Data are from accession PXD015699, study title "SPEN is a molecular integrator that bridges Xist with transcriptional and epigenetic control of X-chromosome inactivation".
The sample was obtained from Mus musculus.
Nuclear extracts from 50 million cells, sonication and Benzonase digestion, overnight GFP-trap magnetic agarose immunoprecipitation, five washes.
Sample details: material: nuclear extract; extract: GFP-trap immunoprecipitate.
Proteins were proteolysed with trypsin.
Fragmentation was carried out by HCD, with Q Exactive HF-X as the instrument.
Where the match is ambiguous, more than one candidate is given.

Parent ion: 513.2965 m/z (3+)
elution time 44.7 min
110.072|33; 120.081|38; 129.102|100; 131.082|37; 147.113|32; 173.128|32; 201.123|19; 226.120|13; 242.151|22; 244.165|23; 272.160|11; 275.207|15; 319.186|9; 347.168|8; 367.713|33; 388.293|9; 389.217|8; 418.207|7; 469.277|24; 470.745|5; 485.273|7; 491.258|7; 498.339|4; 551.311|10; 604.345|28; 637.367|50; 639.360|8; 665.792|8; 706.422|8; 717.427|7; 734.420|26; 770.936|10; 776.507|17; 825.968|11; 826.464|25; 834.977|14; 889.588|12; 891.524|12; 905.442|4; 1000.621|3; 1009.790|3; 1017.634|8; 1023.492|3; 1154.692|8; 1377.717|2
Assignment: KQLSFISPPAPQPK (0.99)
Mods: none
Precursor mass error: +0.8 ppm
Matched intensity: 49%
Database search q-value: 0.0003
Species: Mus musculus
Precursor neutral mass: 1536.868 Da
Assignments: 120.08 b2-H2O²⁺, 129.10 y1-H2O, 147.11 y1, 244.17 y2, 319.19 y6²⁺, 367.71 y7²⁺, 469.28 y4, 491.26 int. PPAPQ, 604.35 b5, 637.37 y6, 717.43 b6, 734.42 y7
Likely interfering peptide: LSALQEEKHQLFLQLKK, charge 4, m/z 514.05; its peaks: 201.12 b2, 272.16 b3, 275.21 y2, 388.29 y3, 776.51 y6, 889.59 y7